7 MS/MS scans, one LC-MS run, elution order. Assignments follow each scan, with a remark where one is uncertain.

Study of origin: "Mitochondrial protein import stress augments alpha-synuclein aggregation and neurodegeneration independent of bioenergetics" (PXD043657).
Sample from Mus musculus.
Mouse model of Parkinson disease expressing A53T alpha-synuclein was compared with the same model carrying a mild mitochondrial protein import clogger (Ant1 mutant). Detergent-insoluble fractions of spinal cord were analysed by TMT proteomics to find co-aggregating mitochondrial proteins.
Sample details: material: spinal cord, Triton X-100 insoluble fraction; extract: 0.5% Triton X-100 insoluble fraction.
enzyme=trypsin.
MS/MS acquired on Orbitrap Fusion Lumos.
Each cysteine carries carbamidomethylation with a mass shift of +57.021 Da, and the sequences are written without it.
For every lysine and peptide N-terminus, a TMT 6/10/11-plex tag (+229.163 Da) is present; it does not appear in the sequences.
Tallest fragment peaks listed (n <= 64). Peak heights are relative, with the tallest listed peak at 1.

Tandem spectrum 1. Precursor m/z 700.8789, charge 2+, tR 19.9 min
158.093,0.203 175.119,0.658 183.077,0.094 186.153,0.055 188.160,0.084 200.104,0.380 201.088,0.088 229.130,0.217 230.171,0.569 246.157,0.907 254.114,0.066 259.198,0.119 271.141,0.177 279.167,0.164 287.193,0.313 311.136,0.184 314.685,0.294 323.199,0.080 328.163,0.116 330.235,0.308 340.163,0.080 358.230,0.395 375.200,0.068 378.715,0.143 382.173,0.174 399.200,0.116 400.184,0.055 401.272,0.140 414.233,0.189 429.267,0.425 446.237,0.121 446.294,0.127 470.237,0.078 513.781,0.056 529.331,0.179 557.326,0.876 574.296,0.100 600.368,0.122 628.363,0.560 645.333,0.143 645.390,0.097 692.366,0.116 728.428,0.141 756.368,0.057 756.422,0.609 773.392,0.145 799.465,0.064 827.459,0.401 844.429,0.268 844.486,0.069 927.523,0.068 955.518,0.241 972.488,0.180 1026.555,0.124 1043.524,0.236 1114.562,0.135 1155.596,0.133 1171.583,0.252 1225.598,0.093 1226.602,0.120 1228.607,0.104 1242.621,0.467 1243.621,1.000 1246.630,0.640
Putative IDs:
  GAAQAQAQAEAR [0.99]
Calculated monoisotopic mass: 1399.7371 Da
Intensity explained: 69%
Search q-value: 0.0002
Species: Mus musculus
Precursor neutral mass: 1399.743 Da
Specificity: one end was not made by the enzyme
Fragment ions:
* 175.12 = y1
* 246.16 = y2
* 375.20 = y3
* 446.24 = y4
* 574.30 = y5
* 645.33 = y6
* 773.39 = y7
* 844.43 = y8
* 972.49 = y9
* 1043.52 = y10
* 1114.56 = y11
* 287.19 = b1
* 358.23 = b2
* 429.27 = b3
* 557.33 = b4
* 628.36 = b5
* 756.42 = b6
* 827.46 = b7
* 955.52 = b8
* 1026.56 = b9
* 1155.60 = b10
* 158.09 = y1-NH3
* 229.13 = y2-NH3
* 756.37 = y7-NH3
* 259.20 = a1
* 330.24 = a2
* 401.27 = a3
* 529.33 = a4
* 600.37 = a5
* 728.43 = a6
* 799.47 = a7
* 927.52 = a8
* 692.37 = p-NH3++
* 183.08 = internal-AE-H2O
* 200.10 = internal-AQ
* 201.09 = internal-AE
* 271.14 = internal-AAQ
* 328.16 = internal-QAQ
* 399.20 = internal-AQAQ
* 400.18 = internal-AQAE
* 230.17 = intact tag

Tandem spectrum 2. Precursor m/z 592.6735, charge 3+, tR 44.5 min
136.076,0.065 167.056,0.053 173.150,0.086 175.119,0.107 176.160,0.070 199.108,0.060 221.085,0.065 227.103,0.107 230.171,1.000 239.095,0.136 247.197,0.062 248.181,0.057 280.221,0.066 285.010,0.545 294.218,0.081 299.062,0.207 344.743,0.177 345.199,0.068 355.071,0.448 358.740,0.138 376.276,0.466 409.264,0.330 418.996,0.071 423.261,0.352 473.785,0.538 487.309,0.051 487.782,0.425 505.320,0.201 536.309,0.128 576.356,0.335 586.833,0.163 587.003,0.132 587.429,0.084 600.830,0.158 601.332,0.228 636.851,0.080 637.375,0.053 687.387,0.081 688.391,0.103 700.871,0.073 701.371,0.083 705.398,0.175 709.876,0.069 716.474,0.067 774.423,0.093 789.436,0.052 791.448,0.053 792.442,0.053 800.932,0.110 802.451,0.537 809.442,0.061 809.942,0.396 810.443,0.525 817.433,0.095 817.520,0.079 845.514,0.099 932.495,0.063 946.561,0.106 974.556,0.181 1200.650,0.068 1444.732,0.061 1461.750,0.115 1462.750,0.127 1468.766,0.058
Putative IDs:
  KEEEPEAEK [0.99]
Calculated monoisotopic mass: 1774.9921 Da
Intensity explained: 47%
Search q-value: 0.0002
Species: Mus musculus
Precursor neutral mass: 1774.999 Da
Specificity: one end was not made by the enzyme
Fragment ions:
* 376.28 = y1
* 505.32 = y2
* 576.36 = y3
* 705.40 = y4
* 802.45 = y5
* 587.43 = b1
* 294.22 = b1++
* 716.47 = b2
* 358.74 = b2++
* 845.51 = b3
* 423.26 = b3++
* 974.56 = b4
* 487.78 = b4++
* 536.31 = b5++
* 1200.65 = b6
* 600.83 = b6++
* 700.87 = b8++
* 487.31 = y2-H2O
* 687.39 = y4-H2O
* 817.52 = a3
* 946.56 = a4
* 230.17 = intact tag
* 601.33 = b6++ iso1
* 701.37 = b8++ iso1

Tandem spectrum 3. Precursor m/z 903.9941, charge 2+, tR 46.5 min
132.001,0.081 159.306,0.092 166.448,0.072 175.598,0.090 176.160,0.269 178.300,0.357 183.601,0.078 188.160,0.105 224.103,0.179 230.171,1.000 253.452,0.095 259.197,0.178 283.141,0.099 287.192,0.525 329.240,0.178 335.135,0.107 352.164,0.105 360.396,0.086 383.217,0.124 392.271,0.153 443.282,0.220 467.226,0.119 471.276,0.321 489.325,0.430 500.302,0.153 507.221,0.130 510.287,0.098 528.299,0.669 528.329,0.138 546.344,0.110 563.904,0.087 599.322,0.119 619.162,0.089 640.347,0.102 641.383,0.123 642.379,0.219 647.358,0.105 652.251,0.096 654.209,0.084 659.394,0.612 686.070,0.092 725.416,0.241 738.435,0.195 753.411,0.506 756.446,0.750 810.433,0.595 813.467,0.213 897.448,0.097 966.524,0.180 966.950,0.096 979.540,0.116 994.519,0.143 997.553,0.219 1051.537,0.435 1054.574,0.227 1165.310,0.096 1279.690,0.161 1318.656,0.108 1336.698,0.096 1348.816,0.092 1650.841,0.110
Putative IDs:
  GPSGPQGPSGPP(+15.99)GP(+15.99)K [0.75]
Precursor neutral mass: 1805.974 Da
Fragment ions:
* 489.33 = y2
* 546.34 = y3
* 659.39 = y4
* 756.45 = y5
* 813.47 = y6
* 997.55 = y8
* 1054.57 = y9
* 1279.69 = y11
* 640.35 = y11++
* 1336.70 = y12
* 287.19 = b1
* 471.28 = b3
* 528.30 = b4
* 753.41 = b6
* 810.43 = b7
* 994.52 = b9
* 1051.54 = b10
* 1318.66 = b13
* 641.38 = y4-H2O
* 979.54 = y8-H2O
* 510.29 = b4-H2O
* 259.20 = a1
* 443.28 = a3
* 500.30 = a4
* 725.42 = a6
* 966.52 = a9
* 283.14 = internal-GPQ
* 467.23 = internal-PSGPQ
* 230.17 = intact tag

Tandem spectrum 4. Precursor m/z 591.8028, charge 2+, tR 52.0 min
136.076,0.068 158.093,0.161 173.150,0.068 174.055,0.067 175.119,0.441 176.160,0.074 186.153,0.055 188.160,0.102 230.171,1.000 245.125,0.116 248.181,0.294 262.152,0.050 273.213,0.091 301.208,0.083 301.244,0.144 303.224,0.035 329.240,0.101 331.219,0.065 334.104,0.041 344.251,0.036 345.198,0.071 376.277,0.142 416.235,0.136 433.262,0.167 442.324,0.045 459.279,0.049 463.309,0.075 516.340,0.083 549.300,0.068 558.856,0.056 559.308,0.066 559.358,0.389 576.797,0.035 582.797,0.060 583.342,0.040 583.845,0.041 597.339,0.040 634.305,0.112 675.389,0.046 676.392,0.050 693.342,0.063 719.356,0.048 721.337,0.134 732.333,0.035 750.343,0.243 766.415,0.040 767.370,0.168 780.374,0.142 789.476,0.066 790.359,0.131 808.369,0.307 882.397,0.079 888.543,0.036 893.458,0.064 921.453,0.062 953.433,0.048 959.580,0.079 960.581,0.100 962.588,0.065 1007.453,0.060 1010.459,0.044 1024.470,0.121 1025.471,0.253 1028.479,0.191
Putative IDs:
  ADW(+31.99)SSLSR [0.90]
Calculated monoisotopic mass: 1181.5880 Da
Intensity explained: 50%
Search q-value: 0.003
Precursor neutral mass: 1181.591 Da
Fragment ions:
* 175.12 = y1
* 262.15 = y2
* 549.30 = y5
* 767.37 = y6
* 882.40 = y7
* 301.21 = b1
* 416.24 = b2
* 634.31 = b3
* 721.34 = b4
* 808.37 = b5
* 921.45 = b6
* 158.09 = y1-NH3
* 245.13 = y2-NH3
* 750.34 = y6-NH3
* 790.36 = b5-H2O
* 273.21 = a1
* 693.34 = a4
* 780.37 = a5
* 893.46 = a6
* 582.80 = p-H2O++
* 230.17 = intact tag

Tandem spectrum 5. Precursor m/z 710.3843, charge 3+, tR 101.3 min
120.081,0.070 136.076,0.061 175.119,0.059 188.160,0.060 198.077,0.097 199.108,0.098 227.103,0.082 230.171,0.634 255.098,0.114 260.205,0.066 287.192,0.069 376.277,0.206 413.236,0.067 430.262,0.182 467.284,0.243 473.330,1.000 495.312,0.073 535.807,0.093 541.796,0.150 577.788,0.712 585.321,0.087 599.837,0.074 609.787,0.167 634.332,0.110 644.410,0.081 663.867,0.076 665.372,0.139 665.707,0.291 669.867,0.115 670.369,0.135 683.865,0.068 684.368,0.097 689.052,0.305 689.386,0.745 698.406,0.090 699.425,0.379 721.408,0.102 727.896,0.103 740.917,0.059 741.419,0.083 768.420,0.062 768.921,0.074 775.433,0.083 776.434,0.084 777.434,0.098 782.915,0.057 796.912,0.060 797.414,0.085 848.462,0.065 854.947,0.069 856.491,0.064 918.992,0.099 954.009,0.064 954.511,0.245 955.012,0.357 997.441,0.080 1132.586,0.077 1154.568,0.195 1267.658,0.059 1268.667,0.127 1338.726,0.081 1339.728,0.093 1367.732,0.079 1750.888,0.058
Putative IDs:
  GM(+15.99)NTLVGYDLVPEPK with a sodium ion in place of a proton (+21.982 Da) (unlocalised) [0.90]
Species: Mus musculus
Precursor neutral mass: 2128.131 Da
Fragment ions:
* 376.28 = y1
* 473.33 = y2
* 721.41 = y4
* 467.28 = y6++
* 1268.67 = y9
* 1367.73 = y10
* 684.37 = y10++
* 740.92 = y11++
* 848.46 = y13++
* 287.19 = b1
* 585.32 = b4-CH4SO
* 698.41 = b5-CH4SO
* 1132.59 = b9-CH4SO
* 689.05 = p-CH4SO+++
* 136.08 = imm Y
* 230.17 = intact tag
* 689.39 = p-CH4SO+++ iso1
* 741.42 = y11++ iso1

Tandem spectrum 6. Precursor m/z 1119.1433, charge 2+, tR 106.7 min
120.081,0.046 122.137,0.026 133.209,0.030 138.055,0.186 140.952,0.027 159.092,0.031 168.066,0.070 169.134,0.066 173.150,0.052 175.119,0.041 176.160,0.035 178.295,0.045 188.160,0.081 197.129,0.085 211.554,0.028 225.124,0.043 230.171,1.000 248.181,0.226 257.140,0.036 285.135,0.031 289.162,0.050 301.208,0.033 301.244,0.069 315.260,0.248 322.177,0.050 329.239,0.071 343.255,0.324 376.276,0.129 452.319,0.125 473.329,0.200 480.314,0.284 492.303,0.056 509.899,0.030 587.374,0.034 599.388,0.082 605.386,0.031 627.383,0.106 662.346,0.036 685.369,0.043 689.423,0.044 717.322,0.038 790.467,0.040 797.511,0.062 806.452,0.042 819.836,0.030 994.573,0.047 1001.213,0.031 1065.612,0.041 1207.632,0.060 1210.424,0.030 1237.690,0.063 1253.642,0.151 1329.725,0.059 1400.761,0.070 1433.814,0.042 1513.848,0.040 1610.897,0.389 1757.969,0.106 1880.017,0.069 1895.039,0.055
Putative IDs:
  IHFPLATYAPVISAEK plus a sodium ion in place of a proton (+21.982 Da), site not determined [0.90]
Precursor neutral mass: 2236.272 Da
Fragment ions:
* 376.28 = y1
* 685.37 = y4
* 994.57 = y7
* 1065.61 = y8
* 1329.73 = y10
* 1400.76 = y11
* 1513.85 = y12
* 1610.90 = y13
* 1757.97 = y14
* 1895.04 = y15
* 343.26 = b1
* 480.31 = b2
* 627.38 = b3
* 315.26 = a1
* 452.32 = a2
* 599.39 = a3
* 120.08 = imm F
* 230.17 = intact tag

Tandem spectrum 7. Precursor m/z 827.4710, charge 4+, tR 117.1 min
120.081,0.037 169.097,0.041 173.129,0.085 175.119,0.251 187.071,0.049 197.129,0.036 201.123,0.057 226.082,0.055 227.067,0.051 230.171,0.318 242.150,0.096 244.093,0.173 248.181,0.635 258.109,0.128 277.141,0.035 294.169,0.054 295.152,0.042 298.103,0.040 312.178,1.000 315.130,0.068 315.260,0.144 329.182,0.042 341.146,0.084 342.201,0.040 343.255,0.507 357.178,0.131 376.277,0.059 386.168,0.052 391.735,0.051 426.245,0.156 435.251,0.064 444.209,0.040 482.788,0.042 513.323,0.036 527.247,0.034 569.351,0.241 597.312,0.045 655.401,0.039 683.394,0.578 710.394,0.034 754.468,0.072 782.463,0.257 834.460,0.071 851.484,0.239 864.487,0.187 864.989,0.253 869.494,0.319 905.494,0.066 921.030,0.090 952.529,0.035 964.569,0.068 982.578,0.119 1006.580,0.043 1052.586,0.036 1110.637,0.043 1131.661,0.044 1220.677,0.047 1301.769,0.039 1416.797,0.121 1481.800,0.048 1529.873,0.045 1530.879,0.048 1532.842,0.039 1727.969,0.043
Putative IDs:
  IPENVSLQDAAVLPVSYGTAILAVDHRAR selected as M+2 [0.90]
Calculated monoisotopic mass: 3303.8142 Da
Intensity explained: 49%
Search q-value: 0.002
Species: Mus musculus
Precursor neutral mass: 3305.855 Da (M+2 peak)
Fragment ions:
* 175.12 = y1
* 1481.80 = y28++
* 343.26 = b1
* 569.35 = b3
* 683.39 = b4
* 782.46 = b5
* 869.49 = b6
* 982.58 = b7
* 1110.64 = b8
* 851.48 = b6-H2O
* 964.57 = b7-H2O
* 315.26 = a1
* 655.40 = a4
* 754.47 = a5
* 242.15 = internal-AAV
* 258.11 = internal-DAA
* 315.13 = internal-QDA
* 329.18 = internal-SLQ
* 341.15 = internal-PEN
* 357.18 = internal-LQD
* 386.17 = internal-QDAA
* 444.21 = internal-SLQD
* 527.25 = internal-PENVS
* 230.17 = intact tag